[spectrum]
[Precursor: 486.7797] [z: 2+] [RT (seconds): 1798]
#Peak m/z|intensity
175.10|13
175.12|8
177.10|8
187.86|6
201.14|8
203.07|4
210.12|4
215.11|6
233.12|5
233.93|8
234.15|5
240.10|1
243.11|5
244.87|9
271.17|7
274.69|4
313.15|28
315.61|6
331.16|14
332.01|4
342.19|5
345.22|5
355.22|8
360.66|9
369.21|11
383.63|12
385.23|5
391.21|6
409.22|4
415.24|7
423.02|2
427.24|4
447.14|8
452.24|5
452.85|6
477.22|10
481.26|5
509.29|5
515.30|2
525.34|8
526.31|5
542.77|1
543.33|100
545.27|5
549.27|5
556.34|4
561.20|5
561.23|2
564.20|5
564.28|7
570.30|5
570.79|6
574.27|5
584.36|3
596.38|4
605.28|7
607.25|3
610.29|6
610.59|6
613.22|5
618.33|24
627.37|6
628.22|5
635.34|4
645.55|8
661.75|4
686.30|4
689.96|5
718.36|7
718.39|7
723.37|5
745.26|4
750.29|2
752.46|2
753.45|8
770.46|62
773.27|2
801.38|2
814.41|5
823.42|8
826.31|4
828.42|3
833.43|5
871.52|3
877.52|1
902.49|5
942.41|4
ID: TTQVPTLGR
Assignment confidence: confident
Modifications: none
Formula: C41H73N13O14
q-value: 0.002
From protein: Laminin subunit alpha-5 (Lama5, Q61001)
Precursor neutral mass: 971.545 Da
Ions assigned: 543.33 (y5); 770.46 (y7); 313.15 (b3-H2O); 331.16 (b3); 369.21 (int(PTLG)); 175.12 (y1); 215.11 (y2-NH3); 345.22 (y3); 427.24 (y8-H2O 2+); 871.52 (y8)

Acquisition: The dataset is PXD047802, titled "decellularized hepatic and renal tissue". The biological source of the sample is Mus musculus. Enzyme used for proteolysis: trypsin. The instrument used was impact II.